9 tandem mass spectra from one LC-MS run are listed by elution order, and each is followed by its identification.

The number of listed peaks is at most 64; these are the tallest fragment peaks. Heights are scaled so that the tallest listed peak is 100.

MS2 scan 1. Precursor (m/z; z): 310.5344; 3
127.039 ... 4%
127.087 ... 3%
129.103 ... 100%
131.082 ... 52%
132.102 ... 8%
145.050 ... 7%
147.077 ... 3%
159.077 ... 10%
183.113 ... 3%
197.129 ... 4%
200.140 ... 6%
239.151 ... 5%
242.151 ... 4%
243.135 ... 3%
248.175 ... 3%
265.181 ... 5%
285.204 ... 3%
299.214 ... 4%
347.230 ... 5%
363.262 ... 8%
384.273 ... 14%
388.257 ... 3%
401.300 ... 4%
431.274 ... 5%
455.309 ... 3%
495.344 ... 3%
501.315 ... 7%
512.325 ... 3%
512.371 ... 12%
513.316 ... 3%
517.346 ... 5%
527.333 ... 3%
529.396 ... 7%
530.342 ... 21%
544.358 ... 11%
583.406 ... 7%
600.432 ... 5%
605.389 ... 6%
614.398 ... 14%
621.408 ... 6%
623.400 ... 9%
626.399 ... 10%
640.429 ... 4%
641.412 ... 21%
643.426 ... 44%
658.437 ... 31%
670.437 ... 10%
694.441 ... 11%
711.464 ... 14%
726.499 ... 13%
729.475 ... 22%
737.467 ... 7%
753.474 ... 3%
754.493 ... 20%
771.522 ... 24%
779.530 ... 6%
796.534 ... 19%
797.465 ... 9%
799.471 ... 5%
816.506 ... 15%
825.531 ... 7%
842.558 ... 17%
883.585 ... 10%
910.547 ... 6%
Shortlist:
1. SAKVRKQL (prob. 90%)
2. LSAKVRKQ (prob. 10%)
More than one sequence is compatible with the scan.
Calculated mass: 928.5818 Da; Cleavages seen: 7 of 7; Taxon: Homo sapiens; Order not fixed by the main ion series: none
Fragment matches for the first candidate:
131.082,a2+
132.102,y1+
159.077,b2+
242.151,y2-H2O+
243.135,y2-NH3+
384.273,KVR internal
388.257,y3+
455.309,AKVR internal
512.371,KVRK internal
527.333,y4-NH3+
544.358,y4+
626.399,y5-NH3+
643.426,y5+
670.437,b6+
754.493,y6-NH3+
771.522,y6+
825.531,y7-NH3+
842.558,y7+

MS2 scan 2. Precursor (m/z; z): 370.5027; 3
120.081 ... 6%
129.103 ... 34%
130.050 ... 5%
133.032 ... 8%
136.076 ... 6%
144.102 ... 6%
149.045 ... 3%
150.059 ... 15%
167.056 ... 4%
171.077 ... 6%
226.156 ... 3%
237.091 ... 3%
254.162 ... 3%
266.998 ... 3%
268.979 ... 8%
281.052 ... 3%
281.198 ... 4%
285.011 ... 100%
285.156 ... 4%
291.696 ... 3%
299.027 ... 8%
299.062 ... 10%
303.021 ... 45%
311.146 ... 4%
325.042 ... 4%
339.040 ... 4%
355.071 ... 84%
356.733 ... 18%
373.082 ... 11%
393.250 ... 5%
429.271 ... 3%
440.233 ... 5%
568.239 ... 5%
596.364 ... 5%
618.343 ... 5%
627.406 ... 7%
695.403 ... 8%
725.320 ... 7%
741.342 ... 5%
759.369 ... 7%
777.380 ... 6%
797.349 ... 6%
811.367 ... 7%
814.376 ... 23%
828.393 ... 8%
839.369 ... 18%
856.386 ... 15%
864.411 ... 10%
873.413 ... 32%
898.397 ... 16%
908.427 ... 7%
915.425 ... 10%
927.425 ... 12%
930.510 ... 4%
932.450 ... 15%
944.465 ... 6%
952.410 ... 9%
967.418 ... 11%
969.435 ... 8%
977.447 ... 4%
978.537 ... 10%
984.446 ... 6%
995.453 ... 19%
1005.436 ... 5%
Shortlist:
1. NSMRRNNSM (prob. 99%)
Calculated mass: 1108.4866 Da; Cleavages seen: 7 of 8; Taxon: Homo sapiens; Order not fixed by the main ion series: R5-N6
Fragment matches:
150.059,y1+
237.091,y2+
311.146,y5++
759.369,b6+
777.380,y6+
856.386,b7-NH3+
873.413,b7+
908.427,y7+
977.447,y8-H2O+
995.453,y8+

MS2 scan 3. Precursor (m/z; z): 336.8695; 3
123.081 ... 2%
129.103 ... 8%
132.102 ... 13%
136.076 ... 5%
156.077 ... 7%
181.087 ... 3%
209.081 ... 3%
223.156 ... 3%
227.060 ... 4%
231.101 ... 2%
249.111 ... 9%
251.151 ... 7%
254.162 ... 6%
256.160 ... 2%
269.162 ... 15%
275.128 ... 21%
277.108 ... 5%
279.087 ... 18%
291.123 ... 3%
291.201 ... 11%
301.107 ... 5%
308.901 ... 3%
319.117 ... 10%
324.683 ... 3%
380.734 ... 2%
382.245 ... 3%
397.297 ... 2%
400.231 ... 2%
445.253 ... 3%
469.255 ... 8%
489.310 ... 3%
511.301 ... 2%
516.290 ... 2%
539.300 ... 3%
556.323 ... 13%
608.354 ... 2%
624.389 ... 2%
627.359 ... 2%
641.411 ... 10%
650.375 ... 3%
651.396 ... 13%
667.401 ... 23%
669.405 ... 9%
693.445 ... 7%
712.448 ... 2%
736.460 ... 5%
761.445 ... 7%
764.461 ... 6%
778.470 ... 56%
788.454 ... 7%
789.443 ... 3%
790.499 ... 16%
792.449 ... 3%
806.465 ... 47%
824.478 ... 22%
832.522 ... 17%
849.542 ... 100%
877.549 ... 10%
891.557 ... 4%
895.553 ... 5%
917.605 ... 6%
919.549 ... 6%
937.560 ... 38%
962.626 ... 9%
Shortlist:
1. APRSSKLHL (prob. 85%)
2. ALGRASLAIH (prob. 5%)
More than one sequence is compatible with the scan.
Calculated mass: 1007.5876 Da; Cleavages seen: 4 of 8; Taxon: Homo sapiens; Order not fixed by the main ion series: P2-K6
Fragment matches for the first candidate:
132.102,y1+
251.151,y2-H2O+
269.162,y2+
382.245,y3+
627.359,b6+
919.549,y8-H2O+
937.560,y8+

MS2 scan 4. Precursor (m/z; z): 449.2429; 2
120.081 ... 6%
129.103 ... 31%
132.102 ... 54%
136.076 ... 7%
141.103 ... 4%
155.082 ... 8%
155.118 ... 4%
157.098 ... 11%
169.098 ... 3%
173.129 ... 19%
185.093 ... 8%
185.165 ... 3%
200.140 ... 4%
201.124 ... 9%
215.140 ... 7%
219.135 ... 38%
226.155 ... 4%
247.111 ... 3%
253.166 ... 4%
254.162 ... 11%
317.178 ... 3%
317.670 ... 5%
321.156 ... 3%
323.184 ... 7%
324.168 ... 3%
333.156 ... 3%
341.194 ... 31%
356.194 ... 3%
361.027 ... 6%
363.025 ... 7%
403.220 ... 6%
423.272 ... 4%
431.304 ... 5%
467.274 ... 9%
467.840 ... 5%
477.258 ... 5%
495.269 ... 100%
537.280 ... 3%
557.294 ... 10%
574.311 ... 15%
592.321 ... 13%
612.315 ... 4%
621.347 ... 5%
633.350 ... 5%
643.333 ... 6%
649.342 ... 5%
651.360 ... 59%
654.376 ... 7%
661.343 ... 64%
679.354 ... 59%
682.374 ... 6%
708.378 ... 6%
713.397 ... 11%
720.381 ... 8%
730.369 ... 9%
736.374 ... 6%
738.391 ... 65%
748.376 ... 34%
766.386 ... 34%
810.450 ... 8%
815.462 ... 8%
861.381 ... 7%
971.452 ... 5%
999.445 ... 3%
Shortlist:
1. SPRPGPSSL (prob. 99%)
Calculated mass: 896.4716 Da; Cleavages seen: 7 of 8; Taxon: Homo sapiens; Order not fixed by the main ion series: P4-G5
Fragment matches:
132.102,y1+
155.082,PG internal
157.098,a2+
185.093,b2+
201.124,y2-H2O+
219.135,y2+
254.162,PR internal
323.184,b3-H2O+
324.168,b3-NH3+
341.194,b3+
403.220,y4+
467.274,a5+
477.258,b5-H2O+
495.269,b5+
557.294,y6+
574.311,b6-H2O+
592.321,b6+
651.360,a7+
661.343,b7-H2O+
679.354,b7+
713.397,y7+
738.391,a8+
748.376,b8-H2O+
766.386,b8+
810.450,y8+

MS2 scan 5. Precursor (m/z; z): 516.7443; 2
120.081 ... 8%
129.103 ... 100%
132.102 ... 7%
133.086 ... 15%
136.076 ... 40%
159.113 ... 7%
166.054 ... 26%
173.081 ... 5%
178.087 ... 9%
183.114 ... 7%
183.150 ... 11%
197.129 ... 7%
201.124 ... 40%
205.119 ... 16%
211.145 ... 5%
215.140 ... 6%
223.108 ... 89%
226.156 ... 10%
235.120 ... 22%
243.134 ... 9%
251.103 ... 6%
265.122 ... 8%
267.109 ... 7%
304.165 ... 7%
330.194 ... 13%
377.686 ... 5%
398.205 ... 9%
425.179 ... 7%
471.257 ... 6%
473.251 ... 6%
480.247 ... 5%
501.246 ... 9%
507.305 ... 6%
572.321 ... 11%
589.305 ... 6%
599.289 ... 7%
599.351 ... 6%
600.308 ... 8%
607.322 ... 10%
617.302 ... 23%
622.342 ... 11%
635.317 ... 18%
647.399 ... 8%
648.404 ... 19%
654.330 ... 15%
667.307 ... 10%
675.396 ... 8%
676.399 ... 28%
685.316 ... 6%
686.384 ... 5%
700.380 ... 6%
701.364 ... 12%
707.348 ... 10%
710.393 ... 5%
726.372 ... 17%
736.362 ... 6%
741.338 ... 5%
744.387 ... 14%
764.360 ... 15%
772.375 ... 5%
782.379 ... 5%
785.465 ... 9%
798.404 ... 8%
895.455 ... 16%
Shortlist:
1. SYQGKGFVM[Oxidation] (prob. 95%)
Calculated mass: 1031.4746 Da; Cleavages seen: 4 of 8; Taxon: Homo sapiens; Order not fixed by the main ion series: S1-Y2, G4-F7
Fragment matches:
120.081,imm(F)
136.076,imm(Y)
166.054,y1+
201.124,y2-CH4SO+
223.108,a2+
251.103,b2+
265.122,y2+
304.165,GFV internal
654.330,y6+
Probably co-isolated: HPLEGTHEL, charge 2, m/z 516.76; its peaks: y1+ 132.102, b2+ 235.120, y3+ 398.205, b6+ 635.317, y6+ 685.316, b7+ 772.375, y7+ 798.404, y8+ 895.455

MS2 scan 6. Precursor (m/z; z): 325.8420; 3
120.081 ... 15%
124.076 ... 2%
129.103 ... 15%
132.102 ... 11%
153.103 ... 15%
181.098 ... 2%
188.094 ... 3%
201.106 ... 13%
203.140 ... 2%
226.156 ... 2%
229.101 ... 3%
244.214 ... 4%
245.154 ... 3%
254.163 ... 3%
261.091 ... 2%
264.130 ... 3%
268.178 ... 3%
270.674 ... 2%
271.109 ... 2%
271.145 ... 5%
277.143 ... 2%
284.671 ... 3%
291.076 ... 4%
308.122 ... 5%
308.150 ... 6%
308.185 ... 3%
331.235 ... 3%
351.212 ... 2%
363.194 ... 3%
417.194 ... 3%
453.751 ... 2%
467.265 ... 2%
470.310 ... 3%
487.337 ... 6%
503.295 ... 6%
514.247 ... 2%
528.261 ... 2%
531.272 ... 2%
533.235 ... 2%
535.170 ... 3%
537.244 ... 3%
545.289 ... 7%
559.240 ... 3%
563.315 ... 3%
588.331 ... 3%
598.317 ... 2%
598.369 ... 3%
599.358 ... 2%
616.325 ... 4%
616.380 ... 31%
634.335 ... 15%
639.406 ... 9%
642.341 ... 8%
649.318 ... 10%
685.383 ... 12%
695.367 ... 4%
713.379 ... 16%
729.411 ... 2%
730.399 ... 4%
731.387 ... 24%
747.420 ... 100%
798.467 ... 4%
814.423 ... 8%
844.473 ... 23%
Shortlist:
1. MPMERKAL (prob. 99%)
Calculated mass: 974.5041 Da; Cleavages seen: 7 of 7; Taxon: Homo sapiens; Order not fixed by the main ion series: none
Fragment matches:
132.102,y1+
201.106,a2+
203.140,y2+
229.101,b2+
261.091,ME internal
331.235,y3+
417.194,MER internal
470.310,y4-NH3+
487.337,y4+
514.247,PMER internal
545.289,MERK internal
598.369,y5-H2O+
599.358,y5-NH3+
616.380,y5+
642.341,PMERK internal
713.379,PMERKA internal
729.411,y6-H2O+
730.399,y6-NH3+
747.420,y6+
844.473,y7+

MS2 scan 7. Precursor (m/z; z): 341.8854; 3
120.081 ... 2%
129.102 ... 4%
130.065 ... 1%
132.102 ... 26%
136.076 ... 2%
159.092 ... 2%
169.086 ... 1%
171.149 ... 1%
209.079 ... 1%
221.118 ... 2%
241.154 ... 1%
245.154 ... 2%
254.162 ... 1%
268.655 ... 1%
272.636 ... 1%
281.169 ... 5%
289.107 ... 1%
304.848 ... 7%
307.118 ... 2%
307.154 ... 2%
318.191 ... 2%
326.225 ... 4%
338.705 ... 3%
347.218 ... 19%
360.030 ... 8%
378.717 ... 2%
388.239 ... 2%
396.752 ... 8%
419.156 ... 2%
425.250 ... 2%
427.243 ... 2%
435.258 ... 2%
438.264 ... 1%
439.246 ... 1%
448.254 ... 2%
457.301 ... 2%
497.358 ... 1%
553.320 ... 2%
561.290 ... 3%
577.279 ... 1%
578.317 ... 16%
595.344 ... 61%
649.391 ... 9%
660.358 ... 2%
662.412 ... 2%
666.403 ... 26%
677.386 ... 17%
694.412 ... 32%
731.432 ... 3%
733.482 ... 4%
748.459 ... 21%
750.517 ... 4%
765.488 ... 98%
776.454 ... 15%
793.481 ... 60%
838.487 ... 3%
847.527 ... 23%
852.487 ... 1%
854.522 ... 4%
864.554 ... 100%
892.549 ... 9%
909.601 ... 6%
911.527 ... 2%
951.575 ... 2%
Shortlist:
1. NPRARVVVL (prob. 95%)
2. RGQPRVVVI (prob. 5%)
More than one sequence is compatible with the scan.
Calculated mass: 1022.6349 Da; Cleavages seen: 6 of 8; Taxon: Homo sapiens; Order not fixed by the main ion series: P2-A4
Fragment matches for the first candidate:
132.102,y1+
338.705,b6-H2O++
388.239,b7-H2O++
438.264,b8-NH3++
439.246,b4+
578.317,b5-NH3+
595.344,b5+
677.386,b6-NH3+
694.412,b6+
765.488,a7+
776.454,b7-NH3+
793.481,b7+
864.554,a8+
892.549,b8+
909.601,y8+

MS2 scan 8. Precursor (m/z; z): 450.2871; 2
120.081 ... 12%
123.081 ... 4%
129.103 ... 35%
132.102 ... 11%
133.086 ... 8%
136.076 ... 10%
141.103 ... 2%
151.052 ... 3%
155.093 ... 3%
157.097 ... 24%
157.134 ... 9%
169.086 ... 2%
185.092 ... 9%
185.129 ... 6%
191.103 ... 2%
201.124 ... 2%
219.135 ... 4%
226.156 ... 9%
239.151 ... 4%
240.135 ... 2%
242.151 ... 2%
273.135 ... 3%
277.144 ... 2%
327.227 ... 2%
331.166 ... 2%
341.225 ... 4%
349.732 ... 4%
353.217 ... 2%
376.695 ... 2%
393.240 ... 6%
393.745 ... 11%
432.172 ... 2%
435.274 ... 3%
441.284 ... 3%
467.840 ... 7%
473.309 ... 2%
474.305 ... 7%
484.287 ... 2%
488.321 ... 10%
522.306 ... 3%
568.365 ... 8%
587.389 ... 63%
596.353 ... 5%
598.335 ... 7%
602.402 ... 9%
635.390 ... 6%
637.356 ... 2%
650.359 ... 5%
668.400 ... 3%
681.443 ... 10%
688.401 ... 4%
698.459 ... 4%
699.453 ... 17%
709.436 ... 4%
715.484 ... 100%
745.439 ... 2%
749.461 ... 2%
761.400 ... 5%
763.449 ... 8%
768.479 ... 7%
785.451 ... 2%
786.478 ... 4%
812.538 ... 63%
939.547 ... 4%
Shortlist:
1. SPKVRLSL (prob. 99%)
Calculated mass: 898.5600 Da; Cleavages seen: 6 of 7; Taxon: Homo sapiens; Order not fixed by the main ion series: R5-L6
Fragment matches:
132.102,y1+
157.097,a2+
185.092,b2+
201.124,y2-H2O+
219.135,y2+
226.156,PK internal
341.225,b6++
349.732,y6-NH3++
441.284,parent-H2O++
488.321,y4+
587.389,y5+
681.443,b6+
698.459,y6-NH3+
715.484,y6+
768.479,b7+
812.538,y7+

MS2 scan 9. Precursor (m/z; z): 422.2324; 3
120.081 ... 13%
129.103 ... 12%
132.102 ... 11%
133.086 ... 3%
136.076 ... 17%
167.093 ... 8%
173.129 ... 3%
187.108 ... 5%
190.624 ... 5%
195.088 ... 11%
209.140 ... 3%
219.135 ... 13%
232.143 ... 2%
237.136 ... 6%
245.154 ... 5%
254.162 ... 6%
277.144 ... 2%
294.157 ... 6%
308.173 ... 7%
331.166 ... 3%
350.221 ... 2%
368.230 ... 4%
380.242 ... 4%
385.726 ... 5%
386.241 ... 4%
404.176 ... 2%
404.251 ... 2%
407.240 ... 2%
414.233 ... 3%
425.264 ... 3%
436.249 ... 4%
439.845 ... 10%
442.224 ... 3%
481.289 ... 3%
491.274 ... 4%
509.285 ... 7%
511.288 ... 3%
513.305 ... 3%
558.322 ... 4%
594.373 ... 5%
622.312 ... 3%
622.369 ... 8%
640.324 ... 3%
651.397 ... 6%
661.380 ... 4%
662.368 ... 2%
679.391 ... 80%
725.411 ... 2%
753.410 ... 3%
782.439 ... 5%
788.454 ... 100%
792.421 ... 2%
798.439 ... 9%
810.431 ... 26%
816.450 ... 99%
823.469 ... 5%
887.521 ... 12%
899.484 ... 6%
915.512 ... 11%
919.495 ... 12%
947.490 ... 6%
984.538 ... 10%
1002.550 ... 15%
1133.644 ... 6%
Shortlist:
1. MPRGPTLGHVSL (prob. 90%)
Calculated mass: 1263.6758 Da; Cleavages seen: 8 of 11; Taxon: Homo sapiens; Order not fixed by the main ion series: P2-G4, P5-T6
Fragment matches:
132.102,y1+
219.135,y2+
442.224,b4+
558.322,y11-H2O++
622.312,b6-H2O+
640.324,b6+
725.411,a7+
753.410,b7+
782.439,a8+
792.421,b8-H2O+
810.431,b8+
823.469,y8+
919.495,a9+
947.490,b9+
1133.644,y11+

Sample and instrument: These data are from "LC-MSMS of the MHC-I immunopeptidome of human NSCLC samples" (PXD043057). The sample is from Homo sapiens. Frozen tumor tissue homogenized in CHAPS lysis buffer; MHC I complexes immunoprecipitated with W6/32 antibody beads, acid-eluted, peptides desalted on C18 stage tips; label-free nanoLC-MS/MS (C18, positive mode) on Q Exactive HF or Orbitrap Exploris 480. Conditions of this sample: material: lung tumor tissue; clinical group: non-small cell lung carcinoma; extract: MHC class I immunoprecipitation (W6/32), eluted peptides. The experiment did not involve protease digestion of the sample.